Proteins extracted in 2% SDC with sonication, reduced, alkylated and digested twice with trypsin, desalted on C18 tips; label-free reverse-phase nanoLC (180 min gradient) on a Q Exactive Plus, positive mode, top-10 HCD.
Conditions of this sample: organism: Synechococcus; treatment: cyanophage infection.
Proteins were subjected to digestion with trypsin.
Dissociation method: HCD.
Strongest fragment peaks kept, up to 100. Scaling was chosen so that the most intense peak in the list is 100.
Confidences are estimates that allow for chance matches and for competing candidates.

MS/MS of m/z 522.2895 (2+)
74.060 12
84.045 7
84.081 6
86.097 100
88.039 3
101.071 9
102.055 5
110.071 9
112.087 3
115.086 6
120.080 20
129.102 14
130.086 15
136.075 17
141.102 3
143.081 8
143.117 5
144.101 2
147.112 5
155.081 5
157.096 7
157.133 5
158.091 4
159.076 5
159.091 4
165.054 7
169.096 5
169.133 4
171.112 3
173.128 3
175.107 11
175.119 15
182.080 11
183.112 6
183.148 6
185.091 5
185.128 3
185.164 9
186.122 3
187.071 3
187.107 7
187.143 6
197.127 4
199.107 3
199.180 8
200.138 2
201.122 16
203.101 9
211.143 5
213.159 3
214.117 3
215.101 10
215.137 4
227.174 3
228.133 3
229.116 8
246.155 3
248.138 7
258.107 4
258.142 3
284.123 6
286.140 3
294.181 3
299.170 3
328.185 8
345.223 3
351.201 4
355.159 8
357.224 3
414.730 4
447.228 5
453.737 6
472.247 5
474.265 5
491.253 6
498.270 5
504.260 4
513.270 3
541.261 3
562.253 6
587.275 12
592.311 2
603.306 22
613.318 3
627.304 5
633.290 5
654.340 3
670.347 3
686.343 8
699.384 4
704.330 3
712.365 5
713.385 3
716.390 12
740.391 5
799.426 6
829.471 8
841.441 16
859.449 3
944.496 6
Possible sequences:
1. VDLIEEVAR | 0.98
Mods: none
Molecular formula: C45H78N12O16
Calculated mass: 1042.5659 Da
Matched intensity: 31%
Backbone bonds with an ion: 8 of 8
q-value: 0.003
Neutral mass: 1042.564 Da
Stretches of unproven order: none
Peaks accounted for: 86.097 imm L/I; 603.306 y5; 175.119 y1; 716.390 y6; 215.101 b2; 328.185 b3; 829.471 y7; 187.107 a2; 84.045 imm E-H2O; 944.496 y8; 102.055 imm E; 474.265 y4; 158.091 y1-NH3; 88.039 imm D; 345.223 y3; 112.087 imm R-NH3; 246.155 y2